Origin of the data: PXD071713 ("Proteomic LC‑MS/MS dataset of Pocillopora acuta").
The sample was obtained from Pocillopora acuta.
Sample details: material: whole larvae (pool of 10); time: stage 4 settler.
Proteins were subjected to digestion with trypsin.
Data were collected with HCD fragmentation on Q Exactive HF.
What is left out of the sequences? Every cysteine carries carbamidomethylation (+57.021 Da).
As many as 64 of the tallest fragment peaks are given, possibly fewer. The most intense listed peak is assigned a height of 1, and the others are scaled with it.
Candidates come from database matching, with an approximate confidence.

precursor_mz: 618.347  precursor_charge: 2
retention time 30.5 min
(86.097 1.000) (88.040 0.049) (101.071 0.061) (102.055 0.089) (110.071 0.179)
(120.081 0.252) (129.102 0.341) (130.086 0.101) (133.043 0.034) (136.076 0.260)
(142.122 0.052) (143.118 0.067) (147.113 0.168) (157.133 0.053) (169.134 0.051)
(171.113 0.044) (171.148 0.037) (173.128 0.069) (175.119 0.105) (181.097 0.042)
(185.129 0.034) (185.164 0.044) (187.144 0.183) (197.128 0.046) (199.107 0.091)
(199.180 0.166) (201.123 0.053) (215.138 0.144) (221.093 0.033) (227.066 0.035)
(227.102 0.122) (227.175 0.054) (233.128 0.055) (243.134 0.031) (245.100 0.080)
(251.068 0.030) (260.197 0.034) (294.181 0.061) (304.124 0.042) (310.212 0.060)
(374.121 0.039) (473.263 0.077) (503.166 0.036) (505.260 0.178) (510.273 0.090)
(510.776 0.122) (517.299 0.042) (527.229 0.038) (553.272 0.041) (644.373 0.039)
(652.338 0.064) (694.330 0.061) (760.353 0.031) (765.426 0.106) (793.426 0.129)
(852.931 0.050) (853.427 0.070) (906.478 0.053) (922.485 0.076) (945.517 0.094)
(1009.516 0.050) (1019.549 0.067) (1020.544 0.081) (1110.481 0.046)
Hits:
  IIPM[Oxidation]IVQYSR | 99%
PTMs: oxidation on M4 | Monoisotopic mass: 1234.6744 Da | Matched intensity: 37%
Peak labels: 86.097: imm. L/I, 101.071: imm. Q, 136.076: imm. Y, 175.119: y1, 199.180: a2, 227.175: b2, 473.263: y8-CH4SO(2+), 505.260: y8(2+), 553.272: y4, 652.338: y5, 765.426: y6, 945.517: y8-CH4SO, 1009.516: y8